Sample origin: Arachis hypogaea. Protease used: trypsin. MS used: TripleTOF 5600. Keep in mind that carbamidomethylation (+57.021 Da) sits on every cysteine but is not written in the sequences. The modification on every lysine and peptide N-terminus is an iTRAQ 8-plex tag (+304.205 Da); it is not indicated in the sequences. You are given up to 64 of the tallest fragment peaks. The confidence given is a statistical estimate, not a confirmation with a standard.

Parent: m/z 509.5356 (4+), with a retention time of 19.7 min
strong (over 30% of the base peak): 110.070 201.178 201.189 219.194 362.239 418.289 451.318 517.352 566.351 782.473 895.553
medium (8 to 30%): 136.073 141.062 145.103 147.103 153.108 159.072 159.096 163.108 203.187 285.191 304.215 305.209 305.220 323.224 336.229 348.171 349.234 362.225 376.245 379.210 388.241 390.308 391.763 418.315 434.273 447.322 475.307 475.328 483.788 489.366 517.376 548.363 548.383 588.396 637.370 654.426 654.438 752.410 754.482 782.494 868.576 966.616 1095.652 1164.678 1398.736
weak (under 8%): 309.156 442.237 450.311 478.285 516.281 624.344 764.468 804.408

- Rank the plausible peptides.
  LVHQLAESTDADK
Estimated confidence: very high

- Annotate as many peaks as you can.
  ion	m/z
imm. H	110.070
int HQL	379.210
a1	390.308
b1	418.289
y1	451.318
a2	489.366
y2	566.351
y3	637.370
b3	654.426
y4	752.410
a4	754.482
b4-H2O	764.468
b4	782.473
b5	895.553
b6	966.616
b7	1095.652
b8-H2O	1164.678
b10	1398.736

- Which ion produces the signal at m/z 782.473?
  Ion: b4. m/z: 782.473. Corresponds to the first 4 residues (LVHQ), charge 1+.